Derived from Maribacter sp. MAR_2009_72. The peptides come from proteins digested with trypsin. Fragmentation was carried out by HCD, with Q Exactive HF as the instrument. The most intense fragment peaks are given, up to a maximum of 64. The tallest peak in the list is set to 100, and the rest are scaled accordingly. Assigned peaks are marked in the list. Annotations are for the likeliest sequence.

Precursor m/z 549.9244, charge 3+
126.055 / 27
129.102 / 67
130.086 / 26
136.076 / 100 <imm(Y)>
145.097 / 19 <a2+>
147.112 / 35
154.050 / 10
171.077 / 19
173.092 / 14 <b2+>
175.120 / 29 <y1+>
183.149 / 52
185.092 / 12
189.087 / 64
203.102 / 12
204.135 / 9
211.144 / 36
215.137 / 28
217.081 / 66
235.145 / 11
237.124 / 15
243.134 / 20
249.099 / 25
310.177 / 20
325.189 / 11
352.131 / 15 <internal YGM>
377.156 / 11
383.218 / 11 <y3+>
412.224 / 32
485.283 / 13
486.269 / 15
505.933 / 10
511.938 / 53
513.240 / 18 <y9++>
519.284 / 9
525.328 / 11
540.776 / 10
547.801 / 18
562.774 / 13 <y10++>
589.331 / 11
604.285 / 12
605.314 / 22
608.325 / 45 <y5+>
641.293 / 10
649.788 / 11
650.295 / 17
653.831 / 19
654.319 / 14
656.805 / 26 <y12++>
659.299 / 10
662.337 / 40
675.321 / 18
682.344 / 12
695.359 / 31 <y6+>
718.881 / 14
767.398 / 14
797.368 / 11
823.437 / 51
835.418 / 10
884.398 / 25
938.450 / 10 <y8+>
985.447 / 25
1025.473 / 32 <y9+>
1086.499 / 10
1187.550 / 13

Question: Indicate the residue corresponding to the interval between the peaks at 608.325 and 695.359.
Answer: Peak-to-peak difference 87.034; matches serine (S), residue mass 87.032.

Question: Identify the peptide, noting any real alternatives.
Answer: ATYGMVSDQSPQAHR (prob. 99%)